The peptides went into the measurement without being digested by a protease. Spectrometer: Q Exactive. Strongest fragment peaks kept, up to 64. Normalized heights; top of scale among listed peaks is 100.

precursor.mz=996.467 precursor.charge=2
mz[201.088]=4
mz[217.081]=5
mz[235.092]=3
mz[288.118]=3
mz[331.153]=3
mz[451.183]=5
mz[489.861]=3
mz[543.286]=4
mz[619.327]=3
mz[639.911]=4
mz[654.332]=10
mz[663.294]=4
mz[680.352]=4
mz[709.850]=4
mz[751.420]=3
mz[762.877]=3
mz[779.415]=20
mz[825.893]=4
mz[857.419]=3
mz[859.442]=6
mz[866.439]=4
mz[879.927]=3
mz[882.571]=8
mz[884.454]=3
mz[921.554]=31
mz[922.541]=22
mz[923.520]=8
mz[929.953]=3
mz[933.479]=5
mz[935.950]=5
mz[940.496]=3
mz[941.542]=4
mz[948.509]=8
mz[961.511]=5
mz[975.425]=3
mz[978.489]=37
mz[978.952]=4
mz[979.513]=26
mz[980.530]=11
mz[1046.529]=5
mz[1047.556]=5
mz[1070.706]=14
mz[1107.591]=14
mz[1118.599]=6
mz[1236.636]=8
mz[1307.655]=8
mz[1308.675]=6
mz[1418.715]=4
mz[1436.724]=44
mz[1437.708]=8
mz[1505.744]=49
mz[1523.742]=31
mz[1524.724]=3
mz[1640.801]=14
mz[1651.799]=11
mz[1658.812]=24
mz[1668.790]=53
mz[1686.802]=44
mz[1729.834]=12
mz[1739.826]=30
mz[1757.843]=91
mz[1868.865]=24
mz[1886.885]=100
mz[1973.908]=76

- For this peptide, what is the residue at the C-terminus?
  Serine, S.

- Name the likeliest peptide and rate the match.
  #1 EKERHVSIQEAESYAES (99%)

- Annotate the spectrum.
  1886.885 (b16), 1757.843 (b15), 1668.790 (b14-H2O), 1505.744 (b13-H2O), 1686.802 (b14), 1436.724 (b12), 1523.742 (b13), 1739.826 (b15-H2O), 979.513 (b8), 1658.812 (a14), 1868.865 (b16-H2O), 779.415 (b6), 1107.591 (b9), 654.332 (b11^2+), 1236.636 (b10), 1307.655 (b11), 961.511 (b8-H2O), 451.183 (y4-H2O), 217.081 (y2-H2O), 866.439 (b7), 709.850 (b12-H2O^2+), 201.088 (internal EA), 680.352 (b5), 543.286 (b4), 1418.715 (b12-H2O), 288.118 (y3-H2O), 751.420 (a6), 235.092 (y2)

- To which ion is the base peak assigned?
  Ion b16 is the peak at m/z 1886.885: the first 16 residues (EKERHVSIQEAESYAE), charge 1+.

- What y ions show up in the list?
  y2.